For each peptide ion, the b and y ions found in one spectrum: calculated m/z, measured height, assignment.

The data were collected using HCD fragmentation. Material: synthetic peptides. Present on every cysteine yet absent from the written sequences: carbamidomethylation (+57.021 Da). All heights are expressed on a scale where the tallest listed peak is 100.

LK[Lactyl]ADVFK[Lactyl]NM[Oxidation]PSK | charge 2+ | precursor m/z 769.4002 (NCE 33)
147.113 25 y1
234.145 8 y2
314.207 100 b2
331.198 48 y3
385.245 28 b3
478.233 13 y4
500.271 20 b4
592.276 23 y5
792.392 24 y6
939.460 50 y7
1038.529 27 y8
1153.556 35 y9
1224.593 65 y10

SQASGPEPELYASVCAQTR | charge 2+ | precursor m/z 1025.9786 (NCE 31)
175.119 12 y1
216.098 40 b2
276.167 11 y2
287.135 22 b3
374.167 8 b4
404.225 8 y3
431.188 10 b5
475.262 13 y4
528.241 2 b6
528.251 2 y9^2+
635.293 31 y5
657.284 11 b7
697.840 34 y12^2+
734.361 10 y6
754.337 1 b8
762.362 2 y13^2+
810.888 18 y14^2+
821.393 41 y7
839.399 16 y15^2+
882.915 8 y16^2+
883.379 2 b9
892.431 50 y8
918.433 9 y17^2+
996.463 7 b10
1055.494 40 y9
1159.527 4 b11
1168.578 25 y10
1230.564 4 b12
1297.620 3 y11
1394.673 100 y12
1416.664 1 b14
1523.716 7 y13
1620.769 16 y14
1677.790 11 y15
1764.822 7 y16
1835.859 2 y17

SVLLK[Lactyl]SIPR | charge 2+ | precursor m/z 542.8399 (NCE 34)
175.119 59 y1
187.108 57 b2
272.172 48 y2
300.192 35 b3
336.706 12 y5^2+
385.256 10 y3
393.248 14 y6^2+
413.276 4 b4
449.790 8 y7^2+
472.288 75 y4
672.404 100 y5
785.488 70 y6
898.572 86 y7